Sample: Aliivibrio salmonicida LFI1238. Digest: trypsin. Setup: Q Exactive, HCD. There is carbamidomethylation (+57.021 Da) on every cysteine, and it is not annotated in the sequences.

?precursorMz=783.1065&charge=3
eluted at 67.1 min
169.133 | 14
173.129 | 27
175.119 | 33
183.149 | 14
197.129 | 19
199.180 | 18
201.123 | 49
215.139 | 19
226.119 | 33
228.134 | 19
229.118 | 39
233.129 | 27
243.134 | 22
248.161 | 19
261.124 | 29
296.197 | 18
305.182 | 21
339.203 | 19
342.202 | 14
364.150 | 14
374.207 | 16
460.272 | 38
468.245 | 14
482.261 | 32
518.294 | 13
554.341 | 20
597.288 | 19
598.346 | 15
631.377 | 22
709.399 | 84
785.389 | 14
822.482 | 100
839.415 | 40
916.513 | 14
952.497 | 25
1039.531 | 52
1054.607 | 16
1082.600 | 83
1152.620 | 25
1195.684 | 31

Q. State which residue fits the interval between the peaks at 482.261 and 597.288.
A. The spacing comes out at 115.027. That corresponds to aspartate (D), residue mass 115.027.

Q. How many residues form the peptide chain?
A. Number of residues: 20.

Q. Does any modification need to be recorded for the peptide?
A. Yes, it bears deamidation on Q14.

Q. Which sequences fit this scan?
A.
#1 RPQVLDIPYLLSIQ(+0.98)LDSFTK	probable, 90%

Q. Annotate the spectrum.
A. 173.13: LS-CO internal, 201.12: LS internal, 215.14: IQ(+0.98)-CO internal, 226.12: PQ internal, 228.13: QV internal, 229.12: LD internal, 233.13: PY-CO internal, 243.13: IQ(+0.98) internal, 248.16: y2, 261.12: PY internal, 342.20: LDI internal, 374.21: IPY internal, 460.27: b8²⁺, 482.26: y4, 597.29: y5, 598.35: b10²⁺, 709.40: b6, 822.48: b7, 839.42: y7, 952.50: y8, 1039.53: y9, 1054.61: a9, 1082.60: b9, 1152.62: y10, 1195.68: b10

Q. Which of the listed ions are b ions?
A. b6, b7, b8, b9 and b10.

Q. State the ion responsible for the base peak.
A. At m/z 822.482 the ion is b7, which denotes the first 7 residues (RPQVLDI), charge 1+.

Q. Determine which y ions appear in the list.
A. y2, y4, y5, y7, y8, y9 and y10.

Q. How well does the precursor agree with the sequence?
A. The error is +6.0 ppm relative to the theoretical m/z of 783.1018.